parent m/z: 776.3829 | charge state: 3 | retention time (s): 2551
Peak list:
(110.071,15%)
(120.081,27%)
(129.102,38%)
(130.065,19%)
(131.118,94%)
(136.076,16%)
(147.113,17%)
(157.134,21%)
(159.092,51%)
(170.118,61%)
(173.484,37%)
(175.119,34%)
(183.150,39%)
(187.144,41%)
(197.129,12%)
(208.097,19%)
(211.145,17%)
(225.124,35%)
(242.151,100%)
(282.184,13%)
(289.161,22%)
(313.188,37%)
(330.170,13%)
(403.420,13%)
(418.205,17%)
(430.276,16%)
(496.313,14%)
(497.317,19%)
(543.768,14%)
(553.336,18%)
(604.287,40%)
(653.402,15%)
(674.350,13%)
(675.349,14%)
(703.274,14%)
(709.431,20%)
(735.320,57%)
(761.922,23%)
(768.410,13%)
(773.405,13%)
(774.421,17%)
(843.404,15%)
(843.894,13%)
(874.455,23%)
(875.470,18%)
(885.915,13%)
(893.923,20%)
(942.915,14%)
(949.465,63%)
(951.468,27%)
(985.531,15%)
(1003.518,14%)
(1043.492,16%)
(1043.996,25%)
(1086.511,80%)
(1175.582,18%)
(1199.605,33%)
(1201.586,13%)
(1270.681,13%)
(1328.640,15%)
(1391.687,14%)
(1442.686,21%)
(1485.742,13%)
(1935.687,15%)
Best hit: LQALDTGWNELHK[hydroxyisobutyryl]MWENR
Confidence: good, 90%
Mass error: +4.5 ppm | Share of listed intensity explained: 44% | Bonds covered: 14 of 17 | Organism: Mus musculus | Observed mass: 2326.127 Da | Order taken from the database: L1-Q2, L4-D5, G7-W8
Assigned peaks: 242.151 [b2+], 1086.511 [y7+], 949.465 [y6+], 735.320 [y5+], 159.092 [imm(W)], 604.287 [y4+], 313.188 [b3+], 225.124 [b2-NH3+], 175.119 [y1+], 1199.605 [y8+], 1043.996 [y16++ M+1], 289.161 [y2+], 1442.686 [y10+], 893.923 [y13++], 418.205 [y3+], 1043.492 [y16++], 843.404 [y12++], 1328.640 [y9+], 110.071 [imm(H)], 543.768 [y7++], 942.915 [y14-NH3++]

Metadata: The sample comes from Mus musculus. Digestion was done with trypsin. Measured on Q Exactive Plus (HCD).